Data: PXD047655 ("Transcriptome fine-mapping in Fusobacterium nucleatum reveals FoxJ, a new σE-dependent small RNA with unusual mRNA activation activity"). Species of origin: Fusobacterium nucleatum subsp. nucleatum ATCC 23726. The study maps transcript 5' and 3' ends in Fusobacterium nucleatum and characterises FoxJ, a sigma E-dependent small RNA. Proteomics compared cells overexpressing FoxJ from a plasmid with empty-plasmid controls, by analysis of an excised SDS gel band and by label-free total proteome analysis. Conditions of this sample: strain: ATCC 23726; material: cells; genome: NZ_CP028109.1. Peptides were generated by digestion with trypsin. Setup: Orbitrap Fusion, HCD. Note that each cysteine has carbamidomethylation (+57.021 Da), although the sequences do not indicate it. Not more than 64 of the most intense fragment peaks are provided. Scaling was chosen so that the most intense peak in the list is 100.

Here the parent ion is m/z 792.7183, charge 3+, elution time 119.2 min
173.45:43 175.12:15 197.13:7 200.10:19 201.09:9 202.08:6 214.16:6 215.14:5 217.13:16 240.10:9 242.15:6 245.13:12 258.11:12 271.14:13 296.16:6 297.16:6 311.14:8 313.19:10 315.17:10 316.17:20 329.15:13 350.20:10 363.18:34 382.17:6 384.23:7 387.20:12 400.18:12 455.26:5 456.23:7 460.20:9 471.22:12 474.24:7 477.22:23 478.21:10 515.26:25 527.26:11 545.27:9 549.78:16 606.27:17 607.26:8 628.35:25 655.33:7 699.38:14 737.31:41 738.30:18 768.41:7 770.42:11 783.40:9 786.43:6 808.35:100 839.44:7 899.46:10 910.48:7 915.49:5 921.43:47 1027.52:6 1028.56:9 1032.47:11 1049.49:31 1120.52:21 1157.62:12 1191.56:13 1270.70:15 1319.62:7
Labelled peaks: 808.35: y7+; 921.43: y8+; 737.31: y6+; 363.18: y3+; 1049.49: y9+; 515.26: internal-PFAAQ; 628.35: internal-PFAAQI; 477.22: y4+; 1120.52: y10+; 316.17: internal-PFA; 200.10: internal-AQ; 606.27: y5+; 217.13: internal-PF-CO; 175.12: y1+; 1191.56: y11+; 271.14: internal-AAQ; 329.15: internal-AEQ; 400.18: internal-AAEQ; 387.20: internal-PFAA; 245.13: internal-PF; 258.11: internal-EQ; 527.26: b6-H2O+; 1032.47: y9-NH3+; 313.19: internal-AQI; 201.09: internal-AE; 460.20: y4-NH3+; 240.10: internal-EQ-H2O; 545.27: b6+; 311.14: internal-AEQ-H2O; 456.23: b5-H2O+; 474.24: b5+; 768.41: b8-H2O+; 384.23: internal-AAQI; 655.33: b7-H2O+; 910.48: b10-H2O+; 839.44: b9-H2O+; 1319.62: y12+; 214.16: internal-QI-CO; 242.15: internal-QI
Putative peptide: GTPFAAQIAAEQAAQIAMENGMR
Posterior probability: 99%
Modified residues: none; Calculated monoisotopic mass: 2375.1362 Da; Share of listed intensity explained: 71%; Bonds covered: 13 of 22; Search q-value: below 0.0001; From protein: Small ribosomal subunit protein uS11 (rpsK, Q8RE42)